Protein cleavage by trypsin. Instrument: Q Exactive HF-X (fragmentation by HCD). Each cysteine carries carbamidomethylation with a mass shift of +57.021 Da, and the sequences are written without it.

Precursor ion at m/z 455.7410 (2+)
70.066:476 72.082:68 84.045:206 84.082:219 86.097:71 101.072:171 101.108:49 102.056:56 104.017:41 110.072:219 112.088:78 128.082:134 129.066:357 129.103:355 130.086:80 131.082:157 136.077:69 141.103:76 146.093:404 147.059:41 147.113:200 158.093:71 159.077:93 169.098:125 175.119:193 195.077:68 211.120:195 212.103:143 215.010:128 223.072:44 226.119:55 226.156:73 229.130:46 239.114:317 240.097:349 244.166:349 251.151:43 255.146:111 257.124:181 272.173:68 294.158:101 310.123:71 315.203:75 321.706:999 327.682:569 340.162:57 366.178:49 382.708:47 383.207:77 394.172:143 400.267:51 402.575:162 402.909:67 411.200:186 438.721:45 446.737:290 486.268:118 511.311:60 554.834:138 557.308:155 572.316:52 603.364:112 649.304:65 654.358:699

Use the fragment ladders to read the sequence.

For the precursor at m/z 455.7410 in charge state 2+, the neutral mass is 909.467 Da.

Stepping through the y ions from the C-terminus, beginning from water plus a proton (19.018):
y1 147.113: +128.095 = K
y2 244.166: +97.053 = P
y3 315.203: +71.037 = A
y5 486.268: +171.065 = tentatively G + N, order unknown
y6 557.308: +71.040 = A
y7 654.358: +97.050 = P
Intact peptide (MH+) less the final y ion: 256.12 = possibly Q + Q

Combined: (256.12 Da)PA(171.065 Da)APK. These steps give only the mass of each gap.

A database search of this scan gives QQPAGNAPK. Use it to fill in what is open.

Gap 256.12 -> QQ (256.117)
Gap 171.065 -> GN (171.064)
Calculated mass 909.467 Da; observed 909.467 Da.

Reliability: 0.99
Annotation: 70.066: immonium P, 84.045: immonium Q-NH3, 84.082: immonium K-NH3, 101.072: a1, 101.108: immonium K, 129.103: y1-H2O, 130.086: y1-NH3, 147.113: y1, 226.119: internal PAG, 226.156: y2-H2O, 229.130: a2, 239.114: b2-H2O, 240.097: b2-NH3, 244.166: y2, 257.124: b2, 315.203: y3, 327.682: y7^2+, 340.162: internal PAGN, 411.200: internal PAGNA, 446.737: prec-H2O^2+, 486.268: y5, 557.308: y6, 649.304: b7-H2O, 654.358: y7